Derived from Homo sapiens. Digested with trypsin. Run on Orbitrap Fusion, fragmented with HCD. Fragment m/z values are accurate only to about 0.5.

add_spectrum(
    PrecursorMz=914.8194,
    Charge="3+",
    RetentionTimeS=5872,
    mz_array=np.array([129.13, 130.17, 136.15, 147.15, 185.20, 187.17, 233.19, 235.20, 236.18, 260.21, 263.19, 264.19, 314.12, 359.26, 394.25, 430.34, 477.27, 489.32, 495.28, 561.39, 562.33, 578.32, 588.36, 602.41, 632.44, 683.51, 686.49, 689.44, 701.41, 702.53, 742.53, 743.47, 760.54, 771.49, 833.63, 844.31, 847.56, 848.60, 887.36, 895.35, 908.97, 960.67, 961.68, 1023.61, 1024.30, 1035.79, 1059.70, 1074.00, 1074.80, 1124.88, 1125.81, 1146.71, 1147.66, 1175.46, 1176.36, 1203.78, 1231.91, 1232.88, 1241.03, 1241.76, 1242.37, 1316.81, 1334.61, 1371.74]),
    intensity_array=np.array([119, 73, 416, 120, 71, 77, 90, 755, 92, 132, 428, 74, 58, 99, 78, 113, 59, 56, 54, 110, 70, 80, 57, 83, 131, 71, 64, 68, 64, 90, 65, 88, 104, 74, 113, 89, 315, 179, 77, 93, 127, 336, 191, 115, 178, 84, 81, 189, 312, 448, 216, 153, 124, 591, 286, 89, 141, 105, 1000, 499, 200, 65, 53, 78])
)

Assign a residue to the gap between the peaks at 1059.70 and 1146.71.
The two peaks differ by 87.01; this matches serine (S), residue mass 87.03.

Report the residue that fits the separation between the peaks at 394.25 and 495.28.
Observed 101.03, residue mass 101.05, matched to threonine (T).

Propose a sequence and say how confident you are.
1) YVMTTTTLERTEGLSVLSQAMAVIK (99%)

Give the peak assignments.
129.13 y1-H2O, 136.15 immonium Y, 147.15 y1, 235.20 a2, 260.21 y2, 263.19 b2, 359.26 y3, 394.25 b3, 430.34 y4, 477.27 b4-H2O, 495.28 b4, 561.39 y5, 578.32 b5-H2O, 632.44 y6, 743.47 y7-NH3, 760.54 y7, 833.63 b15-H2O 2+, 847.56 y8, 848.60 y8 13C, 908.97 p-H2O 3+, 960.67 y9, 961.68 y9 13C, 1023.61 y19 2+, 1059.70 y10, 1074.00 y20 2+, 1124.88 y21 2+, 1146.71 y11, 1147.66 y11 13C, 1175.46 y22 2+, 1231.91 y23-H2O 2+, 1241.03 y23 2+, 1242.37 b23 2+, 1316.81 y13